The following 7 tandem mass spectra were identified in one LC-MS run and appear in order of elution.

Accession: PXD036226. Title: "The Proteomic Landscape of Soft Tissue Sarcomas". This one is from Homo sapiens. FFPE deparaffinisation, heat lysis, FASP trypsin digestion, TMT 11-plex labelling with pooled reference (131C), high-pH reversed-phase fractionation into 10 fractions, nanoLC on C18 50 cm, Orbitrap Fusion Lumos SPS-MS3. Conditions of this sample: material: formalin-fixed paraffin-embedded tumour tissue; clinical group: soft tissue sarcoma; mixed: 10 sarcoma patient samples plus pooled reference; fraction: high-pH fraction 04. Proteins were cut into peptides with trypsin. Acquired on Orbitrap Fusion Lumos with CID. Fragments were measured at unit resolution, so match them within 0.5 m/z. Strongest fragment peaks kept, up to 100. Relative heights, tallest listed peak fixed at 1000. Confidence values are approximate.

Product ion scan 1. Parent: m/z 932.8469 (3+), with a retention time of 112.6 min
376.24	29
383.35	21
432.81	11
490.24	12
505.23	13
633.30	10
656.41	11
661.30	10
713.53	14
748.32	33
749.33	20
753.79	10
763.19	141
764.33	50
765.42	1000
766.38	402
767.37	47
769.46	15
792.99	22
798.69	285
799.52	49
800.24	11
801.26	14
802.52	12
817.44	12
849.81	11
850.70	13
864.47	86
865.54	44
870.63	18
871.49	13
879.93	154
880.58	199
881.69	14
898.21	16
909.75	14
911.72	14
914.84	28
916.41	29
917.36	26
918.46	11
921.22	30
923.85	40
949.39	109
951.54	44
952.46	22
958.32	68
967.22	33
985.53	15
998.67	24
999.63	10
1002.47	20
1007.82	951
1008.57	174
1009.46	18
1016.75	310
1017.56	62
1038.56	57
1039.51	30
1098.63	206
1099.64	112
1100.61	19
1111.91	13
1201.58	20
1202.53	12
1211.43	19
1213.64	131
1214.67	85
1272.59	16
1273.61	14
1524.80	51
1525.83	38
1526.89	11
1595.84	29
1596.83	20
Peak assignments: y1 at 376.24, y4 at 765.42, y4^2 at 383.35, y5 at 864.47, y6 at 951.54, y7 at 1038.56, y8 at 1201.58, b8 at 1098.63, b9 at 1213.64, b12 at 1524.80, b12^2 at 763.19, b13 at 1595.84, b13^2 at 798.69, b14^2 at 879.93, b16^2 at 967.22, b17^2 at 1016.75, y4-NH3 at 748.32, b17-H2O^2 at 1007.82, y4-NH3+i at 749.33, y4+i at 766.38, y5+i at 865.54, y6+i at 952.46, y7+i at 1039.51, b8+i at 1099.64, y8+i at 1202.53, b9+i at 1214.67, b12+i at 1525.83, b13+i at 1596.83
Sequence: (tmt)-LVVDLTDIDPDVAYSSVPYEK(tmt), confident, 99%

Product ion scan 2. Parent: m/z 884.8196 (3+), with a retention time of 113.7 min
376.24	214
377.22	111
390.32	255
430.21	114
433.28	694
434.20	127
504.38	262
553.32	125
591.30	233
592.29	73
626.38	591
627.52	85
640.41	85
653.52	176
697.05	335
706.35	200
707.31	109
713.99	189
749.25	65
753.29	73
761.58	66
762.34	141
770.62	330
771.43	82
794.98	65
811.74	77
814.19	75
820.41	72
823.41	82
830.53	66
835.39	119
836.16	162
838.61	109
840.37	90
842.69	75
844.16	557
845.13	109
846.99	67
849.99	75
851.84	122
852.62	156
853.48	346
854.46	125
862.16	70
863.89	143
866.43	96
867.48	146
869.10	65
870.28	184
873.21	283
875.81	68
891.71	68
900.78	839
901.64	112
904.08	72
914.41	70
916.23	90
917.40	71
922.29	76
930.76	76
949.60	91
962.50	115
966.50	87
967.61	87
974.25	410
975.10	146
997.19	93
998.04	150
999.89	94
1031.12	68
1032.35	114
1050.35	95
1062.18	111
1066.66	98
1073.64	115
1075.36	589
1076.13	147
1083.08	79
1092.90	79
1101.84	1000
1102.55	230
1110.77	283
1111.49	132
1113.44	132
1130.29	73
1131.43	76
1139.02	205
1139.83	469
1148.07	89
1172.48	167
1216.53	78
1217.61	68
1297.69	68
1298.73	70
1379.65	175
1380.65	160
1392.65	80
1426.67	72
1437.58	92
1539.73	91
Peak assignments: y1 at 376.24, y2 at 433.28, y3 at 504.38, y4 at 591.30, y5 at 706.35, y6 at 853.48, y7 at 966.50, b2 at 430.21, b4 at 626.38, b6 at 838.61, b9 at 1111.49, b11 at 1297.69, b12 at 1426.67, b12^2 at 713.99, b13 at 1539.73, b13^2 at 770.62, b14^2 at 844.16, b15^2 at 900.78, b16^2 at 974.25, b18^2 at 1075.36, b19^2 at 1110.77, b20^2 at 1139.02, b11-H2O^2 at 640.41, b13-H2O^2 at 761.58, b19-H2O^2 at 1101.84, y2+i at 434.20, y4+i at 592.29, b4+i at 627.52, y5+i at 707.31, y6+i at 854.46
Sequence: (tmt)-TVPVPDTGDSVELFIFDSAGK(tmt), confident, 99%

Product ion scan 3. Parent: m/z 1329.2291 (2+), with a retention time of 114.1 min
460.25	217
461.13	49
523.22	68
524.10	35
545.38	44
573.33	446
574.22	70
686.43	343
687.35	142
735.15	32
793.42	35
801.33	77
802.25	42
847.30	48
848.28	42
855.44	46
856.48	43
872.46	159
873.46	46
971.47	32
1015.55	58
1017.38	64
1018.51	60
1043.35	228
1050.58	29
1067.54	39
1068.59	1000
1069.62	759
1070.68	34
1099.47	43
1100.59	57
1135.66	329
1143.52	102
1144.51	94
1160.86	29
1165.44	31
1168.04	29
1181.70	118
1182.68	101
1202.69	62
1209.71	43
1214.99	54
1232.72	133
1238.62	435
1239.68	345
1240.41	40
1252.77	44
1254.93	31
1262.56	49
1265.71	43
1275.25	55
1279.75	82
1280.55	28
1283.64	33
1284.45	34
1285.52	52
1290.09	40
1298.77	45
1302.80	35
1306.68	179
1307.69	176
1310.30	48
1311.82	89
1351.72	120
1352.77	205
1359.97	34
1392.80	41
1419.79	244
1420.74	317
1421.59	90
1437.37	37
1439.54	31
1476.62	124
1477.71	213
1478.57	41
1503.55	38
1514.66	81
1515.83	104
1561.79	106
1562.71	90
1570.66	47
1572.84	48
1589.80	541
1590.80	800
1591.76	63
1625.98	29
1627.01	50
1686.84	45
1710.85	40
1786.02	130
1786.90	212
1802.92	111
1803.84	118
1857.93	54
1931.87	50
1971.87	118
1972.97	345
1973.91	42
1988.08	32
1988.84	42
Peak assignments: y2 at 523.22, y3 at 686.43, y4 at 801.33, y5 at 872.46, y6 at 971.47, y7 at 1068.59, y8 at 1181.70, y9 at 1238.62, y10 at 1351.72, y11 at 1514.66, y13 at 1802.92, y15 at 1988.08, y16^2 at 1043.35, b2 at 460.25, b3 at 573.33, b7 at 1015.55, b8 at 1143.52, b9 at 1306.68, b10 at 1419.79, b11 at 1476.62, b12 at 1589.80, b13 at 1686.84, b14 at 1786.02, b16 at 1971.87, y7-H2O at 1050.58, b12-NH3 at 1572.84, a3 at 545.38, a12 at 1561.79, b2+i at 461.13, b3+i at 574.22, y3+i at 687.35, y4+i at 802.25, y5+i at 873.46, y7+i at 1069.62, y8+i at 1182.68, y9+i at 1239.68, b9+i at 1307.69, y13+i at 1803.84
Sequence: (tmt)-VMLPGQC(cam)QYLGLPVADYFK(tmt), confident, 99%

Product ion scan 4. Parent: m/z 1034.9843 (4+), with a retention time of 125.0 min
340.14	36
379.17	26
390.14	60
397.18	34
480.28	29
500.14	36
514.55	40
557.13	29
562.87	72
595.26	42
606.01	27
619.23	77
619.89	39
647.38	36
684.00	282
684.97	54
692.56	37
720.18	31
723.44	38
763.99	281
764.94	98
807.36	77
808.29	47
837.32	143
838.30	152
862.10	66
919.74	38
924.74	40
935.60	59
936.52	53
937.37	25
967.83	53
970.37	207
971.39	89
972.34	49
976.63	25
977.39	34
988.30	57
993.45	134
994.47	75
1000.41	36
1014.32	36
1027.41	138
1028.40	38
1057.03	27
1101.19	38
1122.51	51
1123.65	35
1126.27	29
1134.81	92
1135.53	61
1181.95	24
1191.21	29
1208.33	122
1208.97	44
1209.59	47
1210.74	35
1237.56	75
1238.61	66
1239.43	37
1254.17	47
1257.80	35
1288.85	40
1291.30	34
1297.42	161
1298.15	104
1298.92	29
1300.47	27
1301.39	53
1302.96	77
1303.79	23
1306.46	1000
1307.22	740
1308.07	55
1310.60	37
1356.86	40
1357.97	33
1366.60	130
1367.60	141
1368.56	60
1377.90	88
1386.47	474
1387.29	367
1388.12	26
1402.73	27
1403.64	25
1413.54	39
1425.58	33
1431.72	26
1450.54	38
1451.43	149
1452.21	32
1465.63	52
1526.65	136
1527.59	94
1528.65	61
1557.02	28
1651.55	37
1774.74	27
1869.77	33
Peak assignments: y3 at 379.17, y4 at 480.28, y5 at 595.26, y6 at 723.44, y7 at 837.32, y9 at 993.45, y10 at 1122.51, y11 at 1209.59, y12 at 1310.60, y13 at 1425.58, y21^2 at 1134.81, y22^2 at 1208.33, y23^2 at 1257.80, y24^2 at 1306.46, y25^2 at 1386.47, b1 at 390.14, b3 at 647.38, b4 at 807.36, b5 at 970.37, b6 at 1027.41, b8 at 1237.56, b9 at 1366.60, b9^2 at 684.00, b10 at 1526.65, b10^2 at 763.99, b13 at 1869.77, b18^2 at 1191.21, y24-H2O^2 at 1297.42, y25-NH3^2 at 1377.90, b4+i at 808.29, b5+i at 971.39, y9+i at 994.47, b6+i at 1028.40, y10+i at 1123.65, y11+i at 1210.74, b8+i at 1238.61, b10+i at 1527.59
Sequence: (tmt)-C(cam)PC(cam)C(cam)YGPLEC(cam)PVFPTELAFALDTSEGVNQDTFGR, confident, 99%

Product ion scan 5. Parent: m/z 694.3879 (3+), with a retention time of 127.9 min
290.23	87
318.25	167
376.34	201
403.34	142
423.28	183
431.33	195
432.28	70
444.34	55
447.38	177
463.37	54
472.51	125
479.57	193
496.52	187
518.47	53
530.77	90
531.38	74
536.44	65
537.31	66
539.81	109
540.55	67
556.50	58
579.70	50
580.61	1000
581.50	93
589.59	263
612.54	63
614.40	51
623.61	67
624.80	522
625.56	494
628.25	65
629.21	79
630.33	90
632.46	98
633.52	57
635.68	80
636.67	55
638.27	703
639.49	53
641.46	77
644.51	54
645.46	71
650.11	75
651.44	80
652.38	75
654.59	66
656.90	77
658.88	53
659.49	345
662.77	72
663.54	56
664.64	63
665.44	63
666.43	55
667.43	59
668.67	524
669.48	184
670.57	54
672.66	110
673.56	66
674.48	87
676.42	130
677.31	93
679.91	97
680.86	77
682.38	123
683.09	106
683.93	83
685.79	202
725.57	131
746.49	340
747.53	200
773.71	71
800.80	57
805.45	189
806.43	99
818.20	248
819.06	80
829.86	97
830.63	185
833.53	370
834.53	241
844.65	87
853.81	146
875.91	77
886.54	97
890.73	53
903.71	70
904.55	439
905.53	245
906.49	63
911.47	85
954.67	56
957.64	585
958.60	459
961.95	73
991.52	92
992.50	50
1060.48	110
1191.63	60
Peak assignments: y3 at 423.28, y4 at 536.44, y6 at 746.49, y7 at 833.53, y8 at 904.55, b5 at 805.45, b6 at 991.52, b8^2 at 589.59, b9^2 at 624.80, b10^2 at 668.67, b14^2 at 903.71, y8-H2O at 886.54, b7-H2O at 1060.48, b8-H2O^2 at 580.61, b10-H2O^2 at 659.49, y6+i at 747.53, b5+i at 806.43, y7+i at 834.53, y8+i at 905.53, b6+i at 992.50
Sequence: (tmt)-DAFELWSVASPLIFTR, fairly confident, 90%

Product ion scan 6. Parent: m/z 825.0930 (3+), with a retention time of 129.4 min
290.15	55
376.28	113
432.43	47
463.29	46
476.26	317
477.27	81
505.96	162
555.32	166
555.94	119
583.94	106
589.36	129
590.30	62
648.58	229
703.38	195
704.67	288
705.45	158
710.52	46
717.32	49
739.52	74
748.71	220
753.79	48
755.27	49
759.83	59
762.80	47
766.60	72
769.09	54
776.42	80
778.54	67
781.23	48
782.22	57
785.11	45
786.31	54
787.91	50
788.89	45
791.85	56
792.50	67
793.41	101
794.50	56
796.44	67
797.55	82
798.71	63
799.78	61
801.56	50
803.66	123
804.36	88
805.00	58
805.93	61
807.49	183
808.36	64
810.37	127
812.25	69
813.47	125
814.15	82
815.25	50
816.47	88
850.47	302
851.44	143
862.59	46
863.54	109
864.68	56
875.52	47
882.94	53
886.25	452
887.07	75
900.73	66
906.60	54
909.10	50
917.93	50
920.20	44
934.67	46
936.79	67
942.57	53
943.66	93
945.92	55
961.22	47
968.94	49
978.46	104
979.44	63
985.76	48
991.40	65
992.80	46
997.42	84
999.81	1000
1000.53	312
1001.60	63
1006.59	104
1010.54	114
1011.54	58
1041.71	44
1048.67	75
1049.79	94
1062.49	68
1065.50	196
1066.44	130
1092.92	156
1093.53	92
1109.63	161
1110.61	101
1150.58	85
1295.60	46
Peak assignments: y2 at 290.15, y3 at 476.26, y4 at 589.36, y5 at 703.38, y6 at 850.47, y7 at 978.46, y8 at 1065.50, y13^2 at 805.93, b5 at 792.50, b6 at 863.54, b7 at 1010.54, b7^2 at 505.96, b8 at 1109.63, b9^2 at 583.94, b10 at 1295.60, b10^2 at 648.58, b12^2 at 748.71, b14^2 at 886.25, b16^2 at 999.81, b17^2 at 1092.92, b13-H2O^2 at 803.66, y3+i at 477.27, y4+i at 590.30, y6+i at 851.44, b6+i at 864.68, y7+i at 979.44, b7+i at 1011.54, y8+i at 1066.44, b8+i at 1110.61
Sequence: (tmt)-FDATQAFVGELSQFNIWDR, confident, 99%

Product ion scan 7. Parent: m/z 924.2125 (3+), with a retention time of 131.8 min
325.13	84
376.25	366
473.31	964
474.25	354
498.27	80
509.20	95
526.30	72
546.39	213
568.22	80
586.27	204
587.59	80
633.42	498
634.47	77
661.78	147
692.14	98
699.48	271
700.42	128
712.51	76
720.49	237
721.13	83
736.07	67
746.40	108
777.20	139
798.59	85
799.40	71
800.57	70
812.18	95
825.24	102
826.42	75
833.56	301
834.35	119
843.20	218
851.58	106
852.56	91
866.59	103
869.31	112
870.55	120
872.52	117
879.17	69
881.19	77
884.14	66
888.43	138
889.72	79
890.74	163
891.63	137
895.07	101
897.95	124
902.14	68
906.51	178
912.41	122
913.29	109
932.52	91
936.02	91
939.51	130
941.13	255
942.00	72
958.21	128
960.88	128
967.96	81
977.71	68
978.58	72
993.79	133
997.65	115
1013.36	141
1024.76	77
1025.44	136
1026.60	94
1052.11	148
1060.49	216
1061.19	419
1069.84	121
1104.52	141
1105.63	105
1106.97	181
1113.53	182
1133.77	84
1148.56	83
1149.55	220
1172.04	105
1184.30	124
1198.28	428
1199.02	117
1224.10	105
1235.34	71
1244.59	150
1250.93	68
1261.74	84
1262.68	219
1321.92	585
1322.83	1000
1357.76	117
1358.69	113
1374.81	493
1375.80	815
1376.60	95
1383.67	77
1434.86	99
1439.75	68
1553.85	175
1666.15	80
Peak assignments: y1 at 376.25, y3 at 546.39, y4 at 633.42, y5 at 746.40, y6 at 833.56, y8 at 977.71, y9 at 1105.63, b11 at 1439.75, b11^2 at 720.49, b12^2 at 777.20, b15^2 at 941.13, b17^2 at 1013.36, b18^2 at 1069.84, b21^2 at 1198.28, y7-H2O at 872.52, y4+i at 634.47
Sequence: (tmt)-EQLLEALQDLGLLQSGSISGLK(tmt), fairly confident, 90%